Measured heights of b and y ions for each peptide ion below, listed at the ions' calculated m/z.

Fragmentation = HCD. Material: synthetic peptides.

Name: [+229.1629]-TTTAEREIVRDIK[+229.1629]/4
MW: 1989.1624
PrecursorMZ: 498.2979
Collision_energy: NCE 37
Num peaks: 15
376.276 100 y(1)
419.933 50 y(8)+++
430.282 25 y(5)++
432.266 25 b(2)
445.251 12 b(6)++
462.935 25 b(10)+++
486.824 38 y(6)++
489.360 50 y(2)
501.277 88 b(11)+++
509.772 38 b(7)++
533.313 38 b(3)
551.345 75 y(7)++
566.314 38 b(8)++
615.848 38 b(9)++
733.393 25 b(5)

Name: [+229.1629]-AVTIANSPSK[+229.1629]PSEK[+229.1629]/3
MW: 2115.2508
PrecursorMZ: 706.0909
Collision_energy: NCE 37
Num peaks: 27
301.207 53 b(1)
376.276 28 y(1)
400.276 38 b(2)
501.323 47 b(3)
505.318 6 y(2)
523.834 6 y(5)++
592.350 9 y(3)
614.407 31 b(4)
615.877 38 y(7)++
659.393 12 y(8)++
685.445 31 b(5)
689.403 100 y(4)
714.435 22 b(10)++
716.414 12 y(9)++
751.933 16 y(10)++
799.488 22 b(6)
808.475 9 y(11)++
858.998 12 y(12)++
870.998 3 b(13)++
886.520 19 b(7)
908.533 6 y(13)++
1046.661 3 y(5)
1070.604 6 b(9)
1133.693 3 y(6)
1230.746 16 y(7)
1317.778 3 y(8)
1502.858 3 y(10)

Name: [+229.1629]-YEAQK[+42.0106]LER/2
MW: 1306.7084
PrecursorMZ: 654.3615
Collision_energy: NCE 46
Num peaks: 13
175.119 100 y(1)
304.162 9 y(2)
393.234 24 b(1)
417.246 7 y(3)
446.242 2 b(5)++
522.276 43 b(2)
587.351 6 y(4)
593.313 30 b(3)
715.410 4 y(5)
721.372 37 b(4)
786.447 16 y(6)
891.477 10 b(5)
915.489 7 y(7)

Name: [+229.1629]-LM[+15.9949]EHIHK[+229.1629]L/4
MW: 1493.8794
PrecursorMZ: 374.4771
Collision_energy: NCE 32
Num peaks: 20
132.102 27 y(1)
292.859 6 y(5)+++
313.713 34 y(3)++
336.183 20 b(6)+++
343.254 100 b(1)
370.255 15 y(4)++
378.699 47 b(4)++
435.241 10 b(5)++
438.784 21 y(5)++
455.269 11 b(7)+++
489.360 81 y(2)
490.290 17 b(2)
503.306 6 y(6)++
503.771 6 b(6)++
576.823 3 y(7)++
619.332 13 b(3)
626.419 37 y(3)
739.503 8 y(4)
756.391 18 b(4)
869.475 10 b(5)

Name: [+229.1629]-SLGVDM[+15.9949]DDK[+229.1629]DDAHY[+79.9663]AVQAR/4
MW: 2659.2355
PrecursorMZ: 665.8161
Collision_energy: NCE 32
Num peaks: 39
175.119 13 y(1)
246.156 8 y(2)
317.202 4 b(1)
374.215 11 y(3)
430.286 4 b(2)
462.708 56 y(7)++
473.283 14 y(4)
487.308 10 b(3)
498.227 100 y(8)++
528.257 30 y(11)+++
544.320 35 y(5)
555.740 31 y(9)++
566.600 26 y(12)+++
586.376 10 b(4)
604.942 4 y(13)+++
613.253 5 y(10)++
625.305 42 b(13)+++
653.954 33 y(14)+++
692.296 4 y(15)+++
701.403 31 b(5)
706.315 20 b(14)+++
718.379 4 b(9)++
729.994 10 b(15)+++
763.017 5 b(16)+++
775.892 14 b(10)++
782.021 2 y(18)+++
787.350 38 y(6)
791.882 3 y(11)++
805.703 4 b(17)+++
829.382 6 b(18)+++
833.406 43 b(11)++
849.396 2 y(12)++
868.924 19 b(12)++
906.909 2 y(13)++
924.409 4 y(7)
963.465 3 b(7)
995.446 2 y(8)
1078.492 3 b(8)
1110.473 1 y(9)

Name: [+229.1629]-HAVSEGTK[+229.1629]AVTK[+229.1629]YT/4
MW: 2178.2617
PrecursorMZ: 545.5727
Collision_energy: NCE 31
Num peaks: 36
120.066 5 y(1)
184.118 5 b(1)++
219.637 23 b(2)++
269.171 39 b(3)++
283.129 18 y(2)
312.687 40 b(4)++
367.229 37 b(1)
377.208 32 b(5)++
405.719 22 b(6)++
420.755 2 y(5)++
423.584 62 b(8)+++
438.266 100 b(2)
447.263 62 b(9)+++
456.243 6 b(7)++
476.294 1 y(9)+++
480.285 6 b(10)+++
513.968 6 b(11)+++
537.335 57 b(3)
624.367 15 b(4)
633.054 47 b(12)+++
634.903 27 y(7)++
640.387 23 y(3)
670.390 25 b(9)++
685.426 14 y(8)++
687.408 5 b(13)+++
713.937 54 y(9)++
719.925 9 b(10)++
741.434 83 y(4)
753.409 7 b(5)
770.448 2 b(11)++
778.458 17 y(10)++
810.431 3 b(6)
821.974 65 y(11)++
840.503 12 y(5)
871.509 2 y(12)++
911.540 11 y(6)

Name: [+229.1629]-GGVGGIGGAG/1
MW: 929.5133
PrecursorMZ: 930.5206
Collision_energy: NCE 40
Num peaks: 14
147.076 1 y(2)
261.119 3 y(4)
287.192 16 b(1)
344.213 46 b(2)
374.203 1 y(5)
443.282 56 b(3)
488.246 2 y(7)
500.303 37 b(4)
557.324 100 b(5)
644.336 1 y(9)
670.409 41 b(6)
727.430 26 b(7)
784.451 29 b(8)
855.489 11 b(9)

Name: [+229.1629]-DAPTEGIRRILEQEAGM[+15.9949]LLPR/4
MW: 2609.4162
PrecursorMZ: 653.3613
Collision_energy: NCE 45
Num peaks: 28
175.119 71 y(1)
272.172 73 y(2)
345.197 78 b(1)
385.256 30 y(3)
409.233 7 b(9)+++
416.234 100 b(2)
446.928 4 b(10)+++
484.623 2 b(11)+++
498.340 39 y(4)
513.287 8 b(3)
527.637 16 b(12)+++
535.296 6 b(8)++
570.323 18 b(13)+++
604.349 43 y(15)+++
613.346 34 b(9)++
614.335 25 b(4)
637.016 11 b(15)+++
645.375 6 y(5)
656.023 49 b(16)+++
702.397 4 y(6)
705.035 3 b(17)+++
743.377 25 b(5)
773.434 6 y(7)
790.952 10 b(12)++
800.399 14 b(6)
902.476 5 y(8)
913.483 5 b(7)
983.531 10 b(16)++

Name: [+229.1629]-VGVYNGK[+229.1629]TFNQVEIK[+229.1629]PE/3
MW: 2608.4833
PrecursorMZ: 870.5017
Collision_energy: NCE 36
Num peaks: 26
148.060 11 y(1)
245.113 56 y(2)
329.239 100 b(1)
386.260 97 b(2)
485.328 82 b(3)
588.861 52 b(7)++
602.371 92 y(3)
639.385 52 b(8)++
648.392 34 b(4)
712.919 40 b(9)++
715.455 48 y(4)
762.435 31 b(5)
769.940 50 b(10)++
819.456 6 b(6)
833.969 97 b(11)++
844.498 60 y(5)
883.504 45 b(12)++
924.535 15 y(12)++
943.566 29 y(6)
948.025 97 b(13)++
981.557 11 y(13)++
1004.567 34 b(14)++
1063.088 19 y(14)++
1071.625 15 y(7)
1141.133 19 y(16)++
1433.784 10 y(10)